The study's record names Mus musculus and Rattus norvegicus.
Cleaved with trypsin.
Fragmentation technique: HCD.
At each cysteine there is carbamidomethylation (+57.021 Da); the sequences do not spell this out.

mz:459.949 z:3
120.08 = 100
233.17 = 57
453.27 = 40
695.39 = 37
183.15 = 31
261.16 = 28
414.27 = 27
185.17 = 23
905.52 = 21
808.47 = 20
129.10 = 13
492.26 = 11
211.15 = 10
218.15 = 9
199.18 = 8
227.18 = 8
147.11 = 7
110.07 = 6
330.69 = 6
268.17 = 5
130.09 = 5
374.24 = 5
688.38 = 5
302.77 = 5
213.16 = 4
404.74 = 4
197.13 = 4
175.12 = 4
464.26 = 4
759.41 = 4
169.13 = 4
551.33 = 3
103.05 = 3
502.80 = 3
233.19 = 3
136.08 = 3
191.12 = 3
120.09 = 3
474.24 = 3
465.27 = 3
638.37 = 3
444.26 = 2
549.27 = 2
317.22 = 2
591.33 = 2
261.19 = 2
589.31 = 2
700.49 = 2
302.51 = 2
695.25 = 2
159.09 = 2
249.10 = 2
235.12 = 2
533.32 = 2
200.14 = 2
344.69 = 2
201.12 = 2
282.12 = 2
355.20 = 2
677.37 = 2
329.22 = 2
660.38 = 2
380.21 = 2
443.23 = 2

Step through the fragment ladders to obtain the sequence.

Precursor neutral mass is 1376.825 Da (m/z 459.949, charge state 3+).

y series from the C-terminal end, starting value H2O + H+ (19.018):
y1 147.11: +128.09 = K
y2 218.15: +71.04 = A
y3 317.22: +99.07 = V
y4 414.27: +97.05 = P
y5 551.33: +137.06 = H
y6 638.37: +87.04 = S
y7 695.39: +57.02 = G
y8 808.47: +113.08 = L/I
y9 905.52: +97.05 = P
Final y -> MH+: 472.31 = a gap that this step does not resolve

b series, reading in from the N-terminus, initial value a proton (1.007):
b2 261.16: +260.15 = possibly F + L/I
b3 374.24: +113.08 = L/I

Joining the ladders at b 374.24 and y 905.52: 99.08 = V

Result: [gap 260.15]LVPLGSHPVAK, incomplete where a mass is shown. Read L as L or I.

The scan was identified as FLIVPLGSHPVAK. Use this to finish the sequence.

FL weighs 260.152, for the gap of 260.15.
The peptide's calculated mass is 1376.818 Da.

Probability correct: 99%
Matched peaks: 110.07: immonium H, 120.08: immonium F, 129.10: y1-H2O+, 130.09: y1-NH3+, 147.11: y1+, 169.13: int. VP-CO, 183.15: int. PL-CO, 185.17: int. IV-CO, 197.13: int. VP, 199.18: int. LI-CO, 200.14: y2-H2O+, 201.12: y2-NH3+, 211.15: int. PL, 213.16: int. IV, 218.15: y2+, 227.18: int. LI, 233.17: a2+, 235.12: int. HP, 261.16: b2+, 268.17: int. PLG, 282.12: int. GSH, 317.22: y3+, 355.20: int. PLGS, 374.24: b3+, 404.74: y8++, 414.27: y4+, 444.26: y9-H2O++, 453.27: y9++, 492.26: int. PLGSH, 502.80: y10++, 551.33: y5+, 589.31: int. PLGSHP, 638.37: y6+, 677.37: y7-H2O+, 695.39: y7+, 808.47: y8+, 905.52: y9+